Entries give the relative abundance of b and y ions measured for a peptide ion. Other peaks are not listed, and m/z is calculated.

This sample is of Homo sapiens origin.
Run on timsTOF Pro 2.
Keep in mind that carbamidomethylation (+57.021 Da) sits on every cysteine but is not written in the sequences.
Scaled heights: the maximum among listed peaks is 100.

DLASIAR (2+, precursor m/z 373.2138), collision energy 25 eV
- 517.309: 100 y5
- 446.272: 59 y4
- 246.156: 51 y2
- 229.118: 34 b2
- 359.240: 14 y3
- 300.155: 8 b3

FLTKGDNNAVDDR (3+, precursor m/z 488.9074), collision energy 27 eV
- 504.241: 100 y4
- 552.257: 49 y10 2+
- 602.781: 47 y11 2+
- 975.413: 46 y9
- 405.173: 39 y3
- 362.207: 30 b3
- 261.160: 29 b2
- 803.364: 24 y7
- 689.321: 21 y6
- 890.437: 21 b8
- 575.278: 19 y5
- 290.146: 16 y2
- 776.394: 16 b7
- 488.210: 9 y9 2+
- 662.351: 7 b6

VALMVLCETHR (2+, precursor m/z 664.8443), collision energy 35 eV
- 702.299: 100 y5
- 415.237: 67 b4
- 815.383: 52 y6
- 914.451: 30 y7
- 542.268: 25 y4
- 413.226: 17 y3
- 284.197: 14 b3
- 916.463: 14 b8
- 1045.492: 8 y8
- 627.390: 6 b6
- 1158.576: 6 y9
- 1229.613: 6 y10